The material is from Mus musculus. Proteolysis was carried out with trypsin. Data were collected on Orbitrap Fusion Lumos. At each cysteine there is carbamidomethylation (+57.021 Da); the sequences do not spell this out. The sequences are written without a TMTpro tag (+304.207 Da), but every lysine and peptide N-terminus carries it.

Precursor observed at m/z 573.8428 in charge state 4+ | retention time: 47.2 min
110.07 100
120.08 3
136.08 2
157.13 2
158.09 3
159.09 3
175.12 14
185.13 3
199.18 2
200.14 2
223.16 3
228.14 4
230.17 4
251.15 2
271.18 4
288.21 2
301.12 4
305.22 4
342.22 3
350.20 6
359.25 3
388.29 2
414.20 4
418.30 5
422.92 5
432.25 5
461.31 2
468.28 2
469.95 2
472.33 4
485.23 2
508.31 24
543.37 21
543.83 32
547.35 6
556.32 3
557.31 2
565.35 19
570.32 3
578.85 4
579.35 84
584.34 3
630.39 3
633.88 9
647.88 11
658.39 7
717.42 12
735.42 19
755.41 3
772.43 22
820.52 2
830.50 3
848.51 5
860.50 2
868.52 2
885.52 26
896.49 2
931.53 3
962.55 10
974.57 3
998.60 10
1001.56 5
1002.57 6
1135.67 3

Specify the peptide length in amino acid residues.
Residues: 15.

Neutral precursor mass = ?
2291.342 Da [(m/z − 1.00728) × 4].

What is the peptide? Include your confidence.
1. YKDAAHLLNDALAIR: firm

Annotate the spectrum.
immonium H 110.07 | b5 2+ 579.35 | b4 2+ 543.83 | y8 885.52 | b3 2+ 508.31 | y7 772.43 | y5 543.37 | y1 175.12 | b6 2+ 647.88 | y9 998.60 | y6 658.39 | b6 3+ 432.25 | y4 472.33 | whole tag 305.22 | NDA internal 301.12 | LN internal 228.14 | y2-NH3 271.18 | LNDA internal 414.20 | y10 1135.67 | y7-NH3 755.41 | y3-NH3 342.22 | y1-NH3 158.09 | AL internal 185.13 | HL-CO internal 223.16 | y3 359.25 | HL internal 251.15 | b7 3+ 469.95 | b1 468.28 | immonium Y 136.08 | LN-CO internal 200.14 | AL-CO internal 157.13 | y2 288.21

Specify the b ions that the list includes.
b1, b3, b4, b5, b6 and b7.

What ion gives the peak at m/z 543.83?
For m/z 543.83, the assignment is b4 2+: the first 4 residues (YKDA), charge 2+.

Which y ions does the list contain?
y1, y2, y3, y4, y5, y6, y7, y8, y9 and y10.